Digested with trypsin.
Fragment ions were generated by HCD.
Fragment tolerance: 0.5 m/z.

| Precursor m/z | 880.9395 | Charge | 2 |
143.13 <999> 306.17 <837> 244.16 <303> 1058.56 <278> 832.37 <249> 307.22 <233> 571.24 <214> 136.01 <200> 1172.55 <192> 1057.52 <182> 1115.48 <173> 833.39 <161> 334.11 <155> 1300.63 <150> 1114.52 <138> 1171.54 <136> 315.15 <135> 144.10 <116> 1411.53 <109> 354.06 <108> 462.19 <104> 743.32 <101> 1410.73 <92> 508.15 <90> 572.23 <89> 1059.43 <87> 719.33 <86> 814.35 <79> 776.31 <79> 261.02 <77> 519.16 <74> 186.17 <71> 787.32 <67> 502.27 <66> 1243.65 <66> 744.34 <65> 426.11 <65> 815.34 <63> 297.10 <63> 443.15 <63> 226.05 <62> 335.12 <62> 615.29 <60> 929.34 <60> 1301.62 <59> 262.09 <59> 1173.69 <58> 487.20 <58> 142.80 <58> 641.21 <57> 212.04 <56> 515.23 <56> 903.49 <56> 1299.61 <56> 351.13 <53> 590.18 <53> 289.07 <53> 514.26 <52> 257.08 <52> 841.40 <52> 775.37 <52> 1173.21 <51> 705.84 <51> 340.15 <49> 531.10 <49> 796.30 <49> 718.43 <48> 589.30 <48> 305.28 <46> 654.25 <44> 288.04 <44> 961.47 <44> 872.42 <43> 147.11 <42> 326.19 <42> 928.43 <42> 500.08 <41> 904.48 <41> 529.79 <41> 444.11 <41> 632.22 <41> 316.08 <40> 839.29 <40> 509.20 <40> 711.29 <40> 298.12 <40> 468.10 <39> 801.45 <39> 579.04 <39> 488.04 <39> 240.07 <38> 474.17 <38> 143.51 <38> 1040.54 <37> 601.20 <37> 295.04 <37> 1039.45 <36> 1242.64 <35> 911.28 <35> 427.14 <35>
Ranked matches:
* (+57.02)-LYQGAGGPGAGGFGAQAPK [0.70]
Neutral mass: 1759.864 Da
Peak identities: 136.01 (imm(Y)) | 143.13 (a1) | 147.11 (y1) | 244.16 (y2) | 306.17 (a2) | 315.15 (y3) | 334.11 (b2) | 443.15 (y4) | 462.19 (b3) | 502.27 (b4-NH3) | 514.26 (y5) | 519.16 (b4) | 571.24 (y6) | 590.18 (b5) | 718.43 (y7) | 775.37 (y8) | 801.45 (b8) | 814.35 (y9-H2O) | 832.37 (y9) | 833.39 (y9 M+1) | 841.40 (b9-NH3) | 903.49 (y10) | 904.48 (y10 M+1) | 929.34 (b10) | 1039.45 (y12-H2O) | 1040.54 (y12-NH3) | 1057.52 (y12) | 1114.52 (y13) | 1171.54 (y14) | 1172.55 (b13-H2O) | 1242.64 (y15) | 1299.61 (y16) | 1300.63 (b15-H2O) | 1410.73 (y17-NH3)